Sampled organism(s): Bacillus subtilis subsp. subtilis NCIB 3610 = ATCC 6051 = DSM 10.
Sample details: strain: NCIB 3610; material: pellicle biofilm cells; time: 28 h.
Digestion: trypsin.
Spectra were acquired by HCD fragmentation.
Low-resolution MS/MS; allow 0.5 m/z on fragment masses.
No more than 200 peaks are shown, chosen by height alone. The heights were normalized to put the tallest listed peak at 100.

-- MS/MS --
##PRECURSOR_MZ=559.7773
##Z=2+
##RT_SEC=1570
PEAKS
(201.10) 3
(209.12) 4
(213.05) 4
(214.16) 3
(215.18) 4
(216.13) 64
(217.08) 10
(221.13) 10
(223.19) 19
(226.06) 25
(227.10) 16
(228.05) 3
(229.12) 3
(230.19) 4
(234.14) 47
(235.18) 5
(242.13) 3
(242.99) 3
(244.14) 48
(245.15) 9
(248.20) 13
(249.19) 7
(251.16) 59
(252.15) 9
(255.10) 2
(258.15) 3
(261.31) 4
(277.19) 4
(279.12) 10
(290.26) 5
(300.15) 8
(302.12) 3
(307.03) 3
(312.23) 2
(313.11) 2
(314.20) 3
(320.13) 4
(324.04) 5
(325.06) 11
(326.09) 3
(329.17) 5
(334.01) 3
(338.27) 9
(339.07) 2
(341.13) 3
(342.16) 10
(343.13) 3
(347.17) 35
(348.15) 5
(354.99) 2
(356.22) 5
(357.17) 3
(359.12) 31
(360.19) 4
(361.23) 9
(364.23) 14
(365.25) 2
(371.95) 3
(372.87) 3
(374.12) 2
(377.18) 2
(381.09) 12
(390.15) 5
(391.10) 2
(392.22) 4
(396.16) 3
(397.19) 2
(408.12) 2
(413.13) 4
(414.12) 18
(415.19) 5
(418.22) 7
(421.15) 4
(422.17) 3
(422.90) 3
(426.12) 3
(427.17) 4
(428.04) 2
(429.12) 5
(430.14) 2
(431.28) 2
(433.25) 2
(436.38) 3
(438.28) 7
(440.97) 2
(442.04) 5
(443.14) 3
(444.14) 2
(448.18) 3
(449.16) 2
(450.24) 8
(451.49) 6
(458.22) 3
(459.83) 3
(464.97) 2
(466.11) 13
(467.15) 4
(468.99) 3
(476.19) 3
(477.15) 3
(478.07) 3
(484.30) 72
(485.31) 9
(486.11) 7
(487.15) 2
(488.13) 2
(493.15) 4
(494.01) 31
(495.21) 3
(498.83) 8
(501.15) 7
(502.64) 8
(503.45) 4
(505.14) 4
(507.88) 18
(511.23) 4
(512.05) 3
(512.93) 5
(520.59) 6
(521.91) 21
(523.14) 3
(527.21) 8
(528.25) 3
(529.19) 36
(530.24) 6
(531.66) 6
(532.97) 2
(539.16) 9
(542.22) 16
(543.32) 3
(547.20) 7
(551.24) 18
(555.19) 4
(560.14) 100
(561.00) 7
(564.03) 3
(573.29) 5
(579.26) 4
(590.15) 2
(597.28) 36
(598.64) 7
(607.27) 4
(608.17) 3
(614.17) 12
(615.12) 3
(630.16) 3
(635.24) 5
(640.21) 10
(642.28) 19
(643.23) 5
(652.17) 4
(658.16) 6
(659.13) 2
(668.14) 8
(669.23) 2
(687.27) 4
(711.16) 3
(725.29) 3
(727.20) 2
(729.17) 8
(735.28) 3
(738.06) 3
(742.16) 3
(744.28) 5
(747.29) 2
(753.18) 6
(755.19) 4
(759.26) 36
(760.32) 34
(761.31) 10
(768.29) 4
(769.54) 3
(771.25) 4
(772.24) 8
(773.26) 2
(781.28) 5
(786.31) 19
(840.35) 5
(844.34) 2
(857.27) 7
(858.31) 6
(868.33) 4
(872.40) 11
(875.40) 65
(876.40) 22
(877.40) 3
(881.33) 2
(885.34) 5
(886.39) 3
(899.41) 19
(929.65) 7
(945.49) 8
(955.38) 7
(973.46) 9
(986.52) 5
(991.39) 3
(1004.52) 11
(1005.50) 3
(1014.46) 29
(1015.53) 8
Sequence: NEDYIHLSK, 99%
Modified residues: none; Precursor error: -0.3 ppm; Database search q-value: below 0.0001; Protein: Sporulation-delaying protein SdpA (sdpA, O34889); Protein's organism: Bacillus subtilis; Measured neutral mass: 1117.540 Da
Matched peaks: 216.13 = a2; 226.06 = b2-H2O; 234.14 = y2; 244.14 = b2; 342.16 = b3-NH3; 347.17 = y3; 359.12 = b3; 360.19 = b3 iso1; 438.28 = y7++; 484.30 = y4; 485.31 = y4 iso1; 597.28 = y5; 635.24 = b5; 772.24 = b6; 773.26 = b6 iso1; 875.40 = y7; 876.40 = y7 iso1; 885.34 = b7; 886.39 = b7 iso1; 955.38 = b8-NH3; 1004.52 = y8; 1005.50 = y8 iso1